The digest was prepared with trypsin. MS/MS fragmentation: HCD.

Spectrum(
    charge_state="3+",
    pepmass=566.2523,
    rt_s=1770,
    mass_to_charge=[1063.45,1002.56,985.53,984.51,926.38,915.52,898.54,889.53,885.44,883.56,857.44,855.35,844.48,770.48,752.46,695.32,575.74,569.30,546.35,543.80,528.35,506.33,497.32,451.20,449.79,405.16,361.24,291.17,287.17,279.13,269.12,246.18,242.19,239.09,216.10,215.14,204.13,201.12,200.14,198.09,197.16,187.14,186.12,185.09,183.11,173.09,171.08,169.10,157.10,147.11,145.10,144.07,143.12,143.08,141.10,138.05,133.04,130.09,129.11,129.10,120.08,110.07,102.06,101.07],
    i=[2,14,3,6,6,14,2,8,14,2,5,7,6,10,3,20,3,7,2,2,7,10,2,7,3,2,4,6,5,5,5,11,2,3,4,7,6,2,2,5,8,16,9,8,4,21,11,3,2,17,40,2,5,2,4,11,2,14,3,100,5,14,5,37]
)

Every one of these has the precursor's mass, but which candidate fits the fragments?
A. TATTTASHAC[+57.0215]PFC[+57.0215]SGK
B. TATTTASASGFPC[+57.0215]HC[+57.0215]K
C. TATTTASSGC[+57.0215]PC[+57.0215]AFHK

A, peptide TATTTASHAC[+57.0215]PFC[+57.0215]SGK. The b and y ion matches total 10 for A, 4 for B and 4 for C.

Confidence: 99%
Fragment matches: 110.07 Imm-H; 120.08 Imm-F; 129.10 y1-H2O+; 130.09 y1-NH3+; 133.04 Imm-C(cam); 145.10 a2+; 147.11 y1+; 173.09 b2+; 186.12 y2-H2O+; 204.13 y2+; 291.17 y3+; 405.16 int C[+57.0215]PF; 451.20 y4+; 575.74 y10++; 695.32 y6+; 855.35 y7+; 926.38 y8+; 1063.45 y9+